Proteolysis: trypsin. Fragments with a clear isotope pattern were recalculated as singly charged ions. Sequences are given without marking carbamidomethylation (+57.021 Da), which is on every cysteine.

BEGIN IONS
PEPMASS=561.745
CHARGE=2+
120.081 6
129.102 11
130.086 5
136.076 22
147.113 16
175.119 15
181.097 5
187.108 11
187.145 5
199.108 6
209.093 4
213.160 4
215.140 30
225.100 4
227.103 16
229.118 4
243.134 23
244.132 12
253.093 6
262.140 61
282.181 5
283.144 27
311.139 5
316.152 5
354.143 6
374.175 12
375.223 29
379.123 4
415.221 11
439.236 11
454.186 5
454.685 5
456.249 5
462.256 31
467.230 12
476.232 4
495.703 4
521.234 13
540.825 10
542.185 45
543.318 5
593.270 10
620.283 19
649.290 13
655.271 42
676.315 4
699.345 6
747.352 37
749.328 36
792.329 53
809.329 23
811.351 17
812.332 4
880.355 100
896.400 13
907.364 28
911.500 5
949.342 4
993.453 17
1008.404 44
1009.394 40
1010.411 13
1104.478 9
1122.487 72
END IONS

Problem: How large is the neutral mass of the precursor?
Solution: Evaluating 2 × (m/z − 1.00728) gives 1121.475 Da.

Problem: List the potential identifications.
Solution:
1) IEACQWCR [99%]

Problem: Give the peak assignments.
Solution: 175.12 y1, 215.14 a2, 243.13 b2, 521.23 y3, 649.29 y4, 809.33 y5, 880.36 y6, 1009.39 y7, 1122.49 p

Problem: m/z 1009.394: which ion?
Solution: m/z 1009.394 is labelled y7, which refers to the last 7 residues (EACQWCR), charge 1+.

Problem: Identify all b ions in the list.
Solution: b2.

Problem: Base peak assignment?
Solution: The signal at m/z 880.355 corresponds to y6, namely the last 6 residues (ACQWCR), charge 1+.